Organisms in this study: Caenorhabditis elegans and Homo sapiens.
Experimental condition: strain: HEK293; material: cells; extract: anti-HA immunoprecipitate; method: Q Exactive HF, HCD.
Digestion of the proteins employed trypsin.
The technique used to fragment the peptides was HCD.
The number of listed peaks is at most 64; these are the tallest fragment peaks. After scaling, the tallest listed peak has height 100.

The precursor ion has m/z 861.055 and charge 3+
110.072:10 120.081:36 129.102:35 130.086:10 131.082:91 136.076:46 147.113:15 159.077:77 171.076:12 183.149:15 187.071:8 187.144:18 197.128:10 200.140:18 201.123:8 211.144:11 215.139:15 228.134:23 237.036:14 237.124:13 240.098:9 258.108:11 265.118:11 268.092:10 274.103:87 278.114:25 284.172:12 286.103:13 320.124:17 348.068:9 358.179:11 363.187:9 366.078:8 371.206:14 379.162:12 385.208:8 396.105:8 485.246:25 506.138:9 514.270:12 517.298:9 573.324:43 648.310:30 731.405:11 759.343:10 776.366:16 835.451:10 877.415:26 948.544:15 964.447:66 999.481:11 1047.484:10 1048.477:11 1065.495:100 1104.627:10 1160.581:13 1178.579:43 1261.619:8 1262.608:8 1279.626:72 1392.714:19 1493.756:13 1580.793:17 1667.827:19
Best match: SADC(+45.99)TYNLSSTLTLTSTQYNSHK (firm)
Modifications: methylthio (MMTS) blocking on C4
Elemental formula: C107H169N29O41S2
Monoisotopic mass: 2580.1472 Da
Backbone bonds with an ion: 17 of 22
Neutral mass: 2580.143 Da
Peptide ends: one end was not made by the enzyme
Order taken from the database: S1-A2, C4-L8
Labelled peaks:
110.072 10 immonium H
120.081 36 unassigned
129.102 35 y1-H2O
130.086 10 y1-NH3
131.082 91 a2
136.076 46 immonium Y
147.113 15 y1
159.077 77 b2
171.076 12 unassigned
183.149 15 unassigned
187.071 8 internal-AD
187.144 18 internal-TL-CO
197.128 10 internal-TL-H2O
200.140 18 internal-NL-CO
201.123 8 internal-LS
211.144 11 unassigned
215.139 15 internal-TL
228.134 23 internal-NL
237.036 14 unassigned
237.124 13 internal-TY-CO
240.098 9 unassigned
258.108 11 unassigned
265.118 11 internal-TY
268.092 10 unassigned
274.103 87 b3
278.114 25 internal-YN
284.172 12 y2
286.103 13 unassigned
320.124 17 unassigned
348.068 9 internal-DC(+45.99)T-H2O
358.179 11 unassigned
363.187 9 unassigned
366.078 8 internal-DC(+45.99)T
371.206 14 y3
379.162 12 internal-TYN
385.208 8 unassigned
396.105 8 unassigned
485.246 25 y4
506.138 9 b5-H2O
514.270 12 unassigned
517.298 9 unassigned
573.324 43 unassigned
648.310 30 y5
731.405 11 unassigned
759.343 10 y6-NH3
776.366 16 y6
835.451 10 unassigned
877.415 26 y7
948.544 15 unassigned
964.447 66 y8
999.481 11 unassigned
1047.484 10 y9-H2O
1048.477 11 y9-NH3
1065.495 100 y9
1104.627 10 unassigned
1160.581 13 unassigned
1178.579 43 y10
1261.619 8 y11-H2O
1262.608 8 y11-NH3
1279.626 72 y11
1392.714 19 y12
1493.756 13 y13
1580.793 17 y14
1667.827 19 y15